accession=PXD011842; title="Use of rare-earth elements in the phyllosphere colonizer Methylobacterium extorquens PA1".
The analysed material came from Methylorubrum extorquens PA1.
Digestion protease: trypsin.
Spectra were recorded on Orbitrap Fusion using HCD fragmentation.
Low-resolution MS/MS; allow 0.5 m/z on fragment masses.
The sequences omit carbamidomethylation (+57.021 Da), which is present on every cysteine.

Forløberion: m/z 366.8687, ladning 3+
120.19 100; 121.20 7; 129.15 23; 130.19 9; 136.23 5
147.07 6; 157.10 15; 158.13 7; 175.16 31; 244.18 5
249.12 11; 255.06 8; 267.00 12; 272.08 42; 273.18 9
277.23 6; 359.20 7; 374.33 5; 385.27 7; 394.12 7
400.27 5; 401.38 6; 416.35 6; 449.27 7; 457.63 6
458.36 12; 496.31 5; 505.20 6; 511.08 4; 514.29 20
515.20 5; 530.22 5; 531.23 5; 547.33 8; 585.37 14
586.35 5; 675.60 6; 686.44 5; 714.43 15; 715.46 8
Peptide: ALREDEIPR
Reliability: 0.99
Runners-up: none
Mods: none; Chemical formula: C46H79N15O16; Theoretical neutral mass: 1097.5829 Da; Precursor mass error: +1.2 ppm; Explained intensity: 37%; Bonds covered: 4 of 8; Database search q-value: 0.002; Precursor neutral mass: 1097.584 Da; Residues the ladder does not order: A1-D5
Identified fragments: y1-H2O or a2 at 157.10, y1 at 175.16, y4-NH3 2+ or y4-H2O 2+ at 249.12, y2 at 272.08, y3 at 385.27, y4-H2O at 496.31, y4 or y8 2+ at 514.29, b5 at 585.37, b5 13C at 586.35, b6 at 714.43, b6 13C at 715.46